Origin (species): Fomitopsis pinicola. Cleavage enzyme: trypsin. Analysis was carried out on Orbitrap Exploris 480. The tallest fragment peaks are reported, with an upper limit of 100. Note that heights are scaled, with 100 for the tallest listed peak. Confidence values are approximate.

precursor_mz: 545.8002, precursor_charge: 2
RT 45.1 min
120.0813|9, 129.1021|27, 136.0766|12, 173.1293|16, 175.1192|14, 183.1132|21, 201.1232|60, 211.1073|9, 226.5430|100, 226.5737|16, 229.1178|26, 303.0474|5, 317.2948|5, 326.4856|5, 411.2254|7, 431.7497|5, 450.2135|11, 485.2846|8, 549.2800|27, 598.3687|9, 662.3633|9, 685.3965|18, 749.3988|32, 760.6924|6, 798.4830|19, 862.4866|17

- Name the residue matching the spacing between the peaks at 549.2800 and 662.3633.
  Spacing 113.0833 -> leucine or isoleucine (L/I), residue mass 113.0841.

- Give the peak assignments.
  175.1192 -> y1 +R, 450.2135 -> y3 +M[Oxidation]Q, 549.2800 -> y4 +V, 662.3633 -> y5 +I, 749.3988 -> y6 +S, 862.4866 -> y7 +L, 431.7497 -> y7^2, 229.1178 -> b2 +EV, 485.2846 -> y4-64, 598.3687 -> y5-64, 685.3965 -> y6-64, 798.4830 -> y7-64, 211.1073 -> b2-18, 411.2254 -> b4-18, 201.1232 -> a2

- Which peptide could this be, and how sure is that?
  EVLSIVM[Oxidation]QR
Confidence: 0.99

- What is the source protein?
  40S ribosomal protein S4 (DAEQUDRAFT_751742, A0A165NTI6, Daedalea quercina), residues 91 to 99 (shared; other genes: 1).

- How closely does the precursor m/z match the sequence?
  The calculated m/z equals 545.7999; accordingly, the error equals +0.6 ppm.

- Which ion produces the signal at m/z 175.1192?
  Ion: y1. m/z: 175.1192. Corresponds to the last residue (R), charge 1+.